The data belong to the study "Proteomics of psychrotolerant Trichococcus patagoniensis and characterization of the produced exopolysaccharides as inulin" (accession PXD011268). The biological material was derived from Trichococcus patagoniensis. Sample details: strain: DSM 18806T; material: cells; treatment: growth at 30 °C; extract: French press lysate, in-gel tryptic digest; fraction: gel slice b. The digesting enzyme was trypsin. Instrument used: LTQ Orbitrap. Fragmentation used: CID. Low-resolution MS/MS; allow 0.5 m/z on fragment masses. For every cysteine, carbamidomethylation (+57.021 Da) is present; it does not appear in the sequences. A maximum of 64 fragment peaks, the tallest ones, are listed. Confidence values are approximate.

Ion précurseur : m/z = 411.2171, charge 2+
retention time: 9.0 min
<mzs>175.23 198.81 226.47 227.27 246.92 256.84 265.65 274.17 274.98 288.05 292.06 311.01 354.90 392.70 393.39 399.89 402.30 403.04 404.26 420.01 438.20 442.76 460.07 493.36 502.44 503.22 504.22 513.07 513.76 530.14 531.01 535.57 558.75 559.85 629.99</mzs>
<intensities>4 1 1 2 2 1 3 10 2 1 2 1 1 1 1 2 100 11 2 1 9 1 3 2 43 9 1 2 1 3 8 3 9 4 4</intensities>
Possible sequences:
#1 QYQGAVR | 95%
PTMs: none
Share of listed intensity explained: 8%
From protein: 6-phosphogluconate dehydrogenase, decarboxylating (C8U37_10721, A0A2T5ILF1)
Taxon: Trichococcus patagoniensis
Observed mass: 820.420 Da
Peak identities: 274.17 y2 or b2-18 | 175.23 y1 | 460.07 b4-17 | 265.65 y5^2 | 292.06 b2